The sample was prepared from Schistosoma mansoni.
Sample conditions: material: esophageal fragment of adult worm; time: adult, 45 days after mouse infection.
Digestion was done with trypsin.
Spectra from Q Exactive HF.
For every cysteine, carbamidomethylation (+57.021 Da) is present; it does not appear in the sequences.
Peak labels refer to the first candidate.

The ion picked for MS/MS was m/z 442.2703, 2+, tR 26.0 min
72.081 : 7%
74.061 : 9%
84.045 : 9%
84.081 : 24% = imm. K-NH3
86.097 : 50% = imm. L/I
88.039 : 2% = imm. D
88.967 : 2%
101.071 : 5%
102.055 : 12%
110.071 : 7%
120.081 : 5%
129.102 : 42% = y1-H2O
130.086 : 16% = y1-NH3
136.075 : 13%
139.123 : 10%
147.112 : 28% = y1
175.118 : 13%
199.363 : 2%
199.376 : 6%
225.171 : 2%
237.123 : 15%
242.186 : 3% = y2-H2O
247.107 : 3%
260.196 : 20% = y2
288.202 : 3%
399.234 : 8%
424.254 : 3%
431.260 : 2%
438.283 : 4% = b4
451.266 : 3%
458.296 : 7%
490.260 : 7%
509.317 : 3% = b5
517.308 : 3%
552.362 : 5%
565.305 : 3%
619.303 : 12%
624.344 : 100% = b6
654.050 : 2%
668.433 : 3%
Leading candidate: RLPAADIK - near certain, 98%
Mods: none; Chemical formula: C39H70N12O11; Calculated monoisotopic mass: 882.5287 Da; Share of listed intensity explained: 62%; Bond coverage: 4 of 7; Organism: Schistosoma mansoni; Stretches of unproven order: R1-A4